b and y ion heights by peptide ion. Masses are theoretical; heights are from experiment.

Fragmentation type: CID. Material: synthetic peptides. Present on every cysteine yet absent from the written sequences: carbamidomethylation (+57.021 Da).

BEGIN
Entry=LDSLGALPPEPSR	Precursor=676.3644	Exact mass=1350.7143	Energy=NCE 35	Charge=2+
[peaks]
• mz=316.150 int=2 <b3>
• mz=341.680 int=1 <y6 2+>
• mz=359.204 int=16 <y3>
• mz=429.234 int=2 <b4>
• mz=486.256 int=2 <b5>
• mz=488.246 int=3 <y4>
• mz=557.293 int=14 <b6>
• mz=562.309 int=5 <y11 2+>
• mz=585.299 int=7 <y5>
• mz=619.822 int=2 <y12 2+>
• mz=670.377 int=6 <b7>
• mz=682.352 int=100 <y6>
• mz=767.430 int=4 <b8>
• mz=795.436 int=17 <y7>
• mz=866.473 int=4 <y8>
• mz=923.495 int=11 <y9>
• mz=993.525 int=9 <b10>
• mz=1036.579 int=1 <y10>
• mz=1177.610 int=1 <b12>
END

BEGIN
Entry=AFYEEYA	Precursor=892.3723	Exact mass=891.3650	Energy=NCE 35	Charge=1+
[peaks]
• mz=382.161 int=2 <y3>
• mz=511.203 int=5 <y4>
• mz=640.261 int=28 <b5>
• mz=674.267 int=7 <y5>
• mz=803.325 int=100 <b6>
• mz=821.335 int=6 <y6>
END

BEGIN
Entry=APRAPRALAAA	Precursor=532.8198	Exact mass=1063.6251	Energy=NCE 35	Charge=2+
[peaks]
• mz=161.092 int=2 <y2>
• mz=169.097 int=2 <b2>
• mz=232.129 int=2 <y3>
• mz=325.198 int=22 <b3>
• mz=360.717 int=6 <b7 2+>
• mz=396.235 int=6 <b4>
• mz=416.250 int=2 <y5>
• mz=417.259 int=7 <b8 2+>
• mz=448.775 int=28 <y9 2+>
• mz=452.777 int=22 <b9 2+>
• mz=488.296 int=53 <b10 2+>
• mz=493.288 int=2 <b5>
• mz=497.301 int=100 <y10 2+>
• mz=572.352 int=2 <y6>
• mz=649.389 int=4 <b6>
• mz=669.404 int=23 <y7>
• mz=740.441 int=39 <y8>
END

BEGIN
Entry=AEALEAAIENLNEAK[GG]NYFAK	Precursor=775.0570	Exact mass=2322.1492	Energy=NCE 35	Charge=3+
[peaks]
• mz=272.124 int=17 <b3>
• mz=365.218 int=5 <y3>
• mz=385.208 int=13 <b4>
• mz=442.735 int=4 <y6 2+>
• mz=478.253 int=9 <y7 2+>
• mz=514.251 int=13 <b5>
• mz=528.282 int=5 <y4>
• mz=542.775 int=7 <y8 2+>
• mz=585.288 int=19 <b6>
• mz=599.796 int=15 <y9 2+>
• mz=642.325 int=10 <y5>
• mz=656.325 int=34 <b7>
• mz=713.360 int=23 <y11 2+>
• mz=777.881 int=2 <y12 2+>
• mz=834.423 int=100 <y13 2+>
• mz=841.423 int=1 <b15 2+>
• mz=869.942 int=67 <y14 2+>
• mz=884.462 int=6 <y6>
• mz=898.452 int=9 <b9>
• mz=905.460 int=84 <y15 2+>
• mz=955.500 int=7 <y7>
• mz=969.981 int=85 <y16 2+>
• mz=979.976 int=1 <b17 2+>
• mz=1012.495 int=1 <b10>
• mz=1026.523 int=38 <y17 2+>
• mz=1053.510 int=12 <b18 2+>
• mz=1062.042 int=64 <y18 2+>
• mz=1084.542 int=3 <y8>
• mz=1089.029 int=1 <b19 2+>
• mz=1125.579 int=5 <b11>
• mz=1126.563 int=4 <y19 2+>
• mz=1198.585 int=3 <y9>
• mz=1239.622 int=2 <b12>
• mz=1368.664 int=2 <b13>
• mz=1425.712 int=1 <y11>
END

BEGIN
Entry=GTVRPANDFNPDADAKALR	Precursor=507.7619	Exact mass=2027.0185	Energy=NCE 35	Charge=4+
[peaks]
• mz=159.076 int=2 <b2>
• mz=186.796 int=1 <y5 3+>
• mz=244.171 int=1 <y4 2+>
• mz=279.690 int=3 <y5 2+>
• mz=291.672 int=1 <b6 2+>
• mz=319.510 int=3 <y9 3+>
• mz=337.203 int=1 <y6 2+>
• mz=348.693 int=5 <b7 2+>
• mz=357.524 int=3 <y10 3+>
• mz=359.240 int=1 <y3>
• mz=372.722 int=3 <y7 2+>
• mz=406.206 int=11 <b8 2+>
• mz=414.246 int=4 <b4>
• mz=430.235 int=2 <y8 2+>
• mz=444.890 int=3 <y12 3+>
• mz=478.762 int=29 <y9 2+>
• mz=479.741 int=25 <b9 2+>
• mz=482.904 int=4 <y13 3+>
• mz=487.335 int=6 <y4>
• mz=535.783 int=36 <y10 2+>
• mz=536.762 int=13 <b10 2+>
• mz=538.934 int=3 <y15 3+>
• mz=558.372 int=2 <y5>
• mz=582.336 int=3 <b6>
• mz=585.289 int=3 <b11 2+>
• mz=590.968 int=20 <y16 3+>
• mz=609.317 int=9 <y11 2+>
• mz=618.643 int=8 <b18 3+>
• mz=623.990 int=100 <y17 3+>
• mz=642.802 int=1 <b12 2+>
• mz=657.673 int=1 <y18 3+>
• mz=666.831 int=8 <y12 2+>
• mz=673.399 int=3 <y6>
• mz=678.321 int=1 <b13 2+>
• mz=696.379 int=3 <b7>
• mz=723.852 int=2 <y13 2+>
• mz=744.436 int=1 <y7>
• mz=771.353 int=1 <b15 2+>
• mz=807.897 int=1 <y15 2+>
• mz=811.406 int=3 <b8>
END

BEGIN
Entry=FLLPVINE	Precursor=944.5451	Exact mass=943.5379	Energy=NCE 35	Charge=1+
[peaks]
• mz=374.244 int=4 <b3>
• mz=375.187 int=5 <y3>
• mz=471.297 int=2 <b4>
• mz=570.365 int=30 <b5>
• mz=571.309 int=100 <y5>
• mz=683.449 int=37 <b6>
• mz=684.393 int=21 <y6>
• mz=797.492 int=6 <b7>
END

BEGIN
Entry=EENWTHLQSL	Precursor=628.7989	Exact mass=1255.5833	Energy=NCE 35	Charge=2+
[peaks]
• mz=219.134 int=59 <y2>
• mz=259.092 int=8 <b2>
• mz=347.193 int=8 <y3>
• mz=349.695 int=3 <y6 2+>
• mz=373.135 int=8 <b3>
• mz=399.164 int=4 <b6 2+>
• mz=442.735 int=7 <y7 2+>
• mz=460.277 int=13 <y4>
• mz=499.756 int=12 <y8 2+>
• mz=519.736 int=19 <b8 2+>
• mz=559.215 int=9 <b4>
• mz=563.252 int=100 <b9 2+>
• mz=564.278 int=5 <y9 2+>
• mz=597.336 int=35 <y5>
• mz=660.262 int=5 <b5>
• mz=698.383 int=52 <y6>
• mz=797.321 int=12 <b6>
• mz=884.462 int=15 <y7>
• mz=910.405 int=15 <b7>
• mz=998.505 int=24 <y8>
• mz=1038.464 int=76 <b8>
• mz=1125.496 int=3 <b9>
• mz=1127.548 int=4 <y9>
END

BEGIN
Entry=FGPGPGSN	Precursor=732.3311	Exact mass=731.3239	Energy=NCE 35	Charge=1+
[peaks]
• mz=374.167 int=20 <y4>
• mz=431.188 int=1 <y5>
• mz=456.224 int=2 <b5>
• mz=513.246 int=3 <b6>
• mz=528.241 int=100 <y6>
• mz=585.263 int=4 <y7>
• mz=600.278 int=10 <b7>
END

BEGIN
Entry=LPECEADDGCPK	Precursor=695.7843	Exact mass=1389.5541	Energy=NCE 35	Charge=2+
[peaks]
• mz=211.144 int=1 <b2>
• mz=244.166 int=9 <y2>
• mz=340.187 int=3 <b3>
• mz=404.196 int=2 <y3>
• mz=461.218 int=22 <y4>
• mz=500.217 int=2 <b4>
• mz=526.195 int=2 <y9 2+>
• mz=576.245 int=14 <y5>
• mz=590.716 int=2 <y10 2+>
• mz=629.260 int=7 <b5>
• mz=639.242 int=100 <y11 2+>
• mz=691.272 int=1 <y6>
• mz=762.309 int=15 <y7>
• mz=815.324 int=9 <b7>
• mz=891.351 int=10 <y8>
• mz=930.351 int=16 <b8>
• mz=1051.382 int=15 <y9>
• mz=1147.403 int=6 <b10>
• mz=1180.425 int=11 <y10>
• mz=1277.477 int=2 <y11>
END

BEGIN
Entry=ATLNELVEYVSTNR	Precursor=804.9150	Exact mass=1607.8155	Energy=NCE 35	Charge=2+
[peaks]
• mz=289.162 int=5 <y2>
• mz=390.210 int=18 <y3>
• mz=400.219 int=3 <b4>
• mz=477.242 int=100 <y4>
• mz=529.262 int=7 <b5>
• mz=576.310 int=34 <y5>
• mz=642.346 int=11 <b6>
• mz=718.873 int=8 <y12 2+>
• mz=739.373 int=50 <y6>
• mz=741.414 int=18 <b7>
• mz=769.396 int=1 <y13 2+>
• mz=868.416 int=79 <y7>
• mz=870.457 int=12 <b8>
• mz=967.484 int=49 <y8>
• mz=1033.520 int=14 <b9>
• mz=1080.568 int=24 <y9>
• mz=1132.589 int=45 <b10>
• mz=1209.611 int=9 <y10>
• mz=1219.620 int=12 <b11>
• mz=1320.668 int=1 <b12>
• mz=1323.654 int=6 <y11>
END